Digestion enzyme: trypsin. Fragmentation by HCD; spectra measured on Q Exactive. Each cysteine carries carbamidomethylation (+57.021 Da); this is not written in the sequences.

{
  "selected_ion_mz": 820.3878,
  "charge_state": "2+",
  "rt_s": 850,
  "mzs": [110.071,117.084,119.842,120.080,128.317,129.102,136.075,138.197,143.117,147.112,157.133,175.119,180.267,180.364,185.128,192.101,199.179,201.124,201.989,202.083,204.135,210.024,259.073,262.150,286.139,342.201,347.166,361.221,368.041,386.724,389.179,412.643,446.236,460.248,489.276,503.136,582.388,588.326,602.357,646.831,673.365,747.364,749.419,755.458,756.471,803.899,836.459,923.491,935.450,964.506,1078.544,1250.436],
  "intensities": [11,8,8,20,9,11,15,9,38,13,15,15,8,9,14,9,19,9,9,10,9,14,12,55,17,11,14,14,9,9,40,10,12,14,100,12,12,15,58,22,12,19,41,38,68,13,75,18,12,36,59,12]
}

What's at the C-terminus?
R, arginine.

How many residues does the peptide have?
15 residues.

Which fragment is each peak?
y5: 489.276
y8: 836.459
y10: 1078.544
y6: 602.357
y2: 262.150
y7: 749.419
a2: 143.117
y9: 964.506
imm. F: 120.080
b3: 286.139
y1: 175.119
y3: 361.221

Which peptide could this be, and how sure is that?
#1 GIDEM[+15.9949]NQSFLGAVSR: firm, 99%

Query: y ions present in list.
y1, y2, y3, y5, y6, y7, y8, y9 and y10.

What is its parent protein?
Actin binding protein (DDB_G0281499, Q54TU2, Dictyostelium discoideum), residues 616 to 630.

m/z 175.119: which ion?
Ion y1 is the peak at m/z 175.119: the last residue (R), charge 1+.